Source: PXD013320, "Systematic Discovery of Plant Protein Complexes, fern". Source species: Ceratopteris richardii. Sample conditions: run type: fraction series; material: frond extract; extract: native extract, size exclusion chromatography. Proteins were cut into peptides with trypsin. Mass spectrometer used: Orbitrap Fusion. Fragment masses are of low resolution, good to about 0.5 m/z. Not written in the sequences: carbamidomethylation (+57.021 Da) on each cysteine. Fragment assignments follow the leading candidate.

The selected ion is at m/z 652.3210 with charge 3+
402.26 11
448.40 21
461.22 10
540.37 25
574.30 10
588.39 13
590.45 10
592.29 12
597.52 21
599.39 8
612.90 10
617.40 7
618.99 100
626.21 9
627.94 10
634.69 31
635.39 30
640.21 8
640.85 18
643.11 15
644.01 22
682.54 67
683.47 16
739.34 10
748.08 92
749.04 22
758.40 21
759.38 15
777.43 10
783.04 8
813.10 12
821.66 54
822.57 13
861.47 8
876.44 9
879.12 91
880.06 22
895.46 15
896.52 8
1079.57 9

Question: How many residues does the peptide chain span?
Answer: Residue count: 18.

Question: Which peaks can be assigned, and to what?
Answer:
- 402.26: y4
- 448.40: y8^2+
- 461.22: b4
- 540.37: y10^2+
- 574.30: b5-H2O
- 588.39: y5
- 590.45: b11-H2O^2+
- 592.29: b5
- 597.52: y11^2+
- 599.39: b11^2+
- 618.99: y17^3+ or b12-H2O^2+
- 627.94: b12^2+
- 682.54: y13^2+
- 748.08: y14^2+
- 758.40: y7
- 777.43: b14^2+
- 821.66: y15^2+
- 861.47: b16^2+
- 876.44: b8
- 879.12: y16^2+
- 895.46: y8
- 896.52: y8 isotope
- 1079.57: y10

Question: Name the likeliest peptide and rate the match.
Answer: TPDFMGLNPSHGIWPASK 99%

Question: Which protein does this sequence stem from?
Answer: Uncharacterized protein (KP509_09G033200, A0A8T2U6D4), residues 123 to 140.